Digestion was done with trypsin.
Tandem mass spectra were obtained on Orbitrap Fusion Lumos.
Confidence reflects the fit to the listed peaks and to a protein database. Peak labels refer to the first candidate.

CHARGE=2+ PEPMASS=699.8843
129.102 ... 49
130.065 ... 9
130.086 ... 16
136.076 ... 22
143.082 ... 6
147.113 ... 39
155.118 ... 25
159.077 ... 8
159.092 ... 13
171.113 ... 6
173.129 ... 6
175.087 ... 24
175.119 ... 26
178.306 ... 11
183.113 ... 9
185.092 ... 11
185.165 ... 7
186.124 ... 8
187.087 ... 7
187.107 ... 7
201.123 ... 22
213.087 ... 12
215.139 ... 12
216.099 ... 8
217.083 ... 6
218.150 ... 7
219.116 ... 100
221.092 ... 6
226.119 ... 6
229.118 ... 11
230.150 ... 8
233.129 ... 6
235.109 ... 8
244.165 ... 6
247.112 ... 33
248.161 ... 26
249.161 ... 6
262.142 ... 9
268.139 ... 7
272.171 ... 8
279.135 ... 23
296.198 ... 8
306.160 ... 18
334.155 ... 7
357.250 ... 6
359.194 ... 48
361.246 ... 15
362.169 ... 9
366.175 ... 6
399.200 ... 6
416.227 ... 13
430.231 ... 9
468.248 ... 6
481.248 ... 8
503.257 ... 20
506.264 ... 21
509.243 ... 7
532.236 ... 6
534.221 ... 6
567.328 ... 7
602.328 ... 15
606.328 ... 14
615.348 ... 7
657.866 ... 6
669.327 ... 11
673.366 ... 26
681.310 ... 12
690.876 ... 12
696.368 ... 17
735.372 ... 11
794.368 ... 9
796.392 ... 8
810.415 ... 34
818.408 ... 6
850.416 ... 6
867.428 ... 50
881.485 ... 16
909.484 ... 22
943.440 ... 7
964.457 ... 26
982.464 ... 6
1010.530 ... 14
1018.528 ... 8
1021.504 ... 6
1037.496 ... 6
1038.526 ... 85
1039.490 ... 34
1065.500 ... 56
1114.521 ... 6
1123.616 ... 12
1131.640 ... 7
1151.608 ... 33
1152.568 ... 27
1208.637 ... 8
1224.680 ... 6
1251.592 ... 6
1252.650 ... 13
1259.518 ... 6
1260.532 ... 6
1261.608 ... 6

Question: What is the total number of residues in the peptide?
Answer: Peptide length = 12 residues.

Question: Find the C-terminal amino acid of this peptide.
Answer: Lysine (K).

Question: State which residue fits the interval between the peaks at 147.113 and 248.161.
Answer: The match is threonine (T): gap 101.048, residue mass 101.048.

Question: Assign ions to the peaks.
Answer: 129.10: y1-H2O+, 130.09: y1-NH3+, 147.11: y1+, 230.15: y2-H2O+, 248.16: y2+, 268.14: b2+, 361.25: y3+, 468.25: b4+, 567.33: b5+, 690.88: precursor-H2O++, 696.37: b6+, 810.42: b7+, 881.49: a8+, 909.48: b8+, 1010.53: a9+, 1018.53: y9+, 1021.50: b9-NH3+, 1038.53: b9+, 1123.62: a10+, 1131.64: y10+, 1151.61: b10+, 1252.65: b11+

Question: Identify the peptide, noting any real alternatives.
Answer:
1) [Gln->pyro-Glu]-QRLSVENVELTK - 99%

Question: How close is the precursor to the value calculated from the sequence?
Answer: Compared with the calculated m/z (699.8830), the error amounts to +1.9 ppm.

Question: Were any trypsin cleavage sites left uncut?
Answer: 1; cleavage was missed after R2.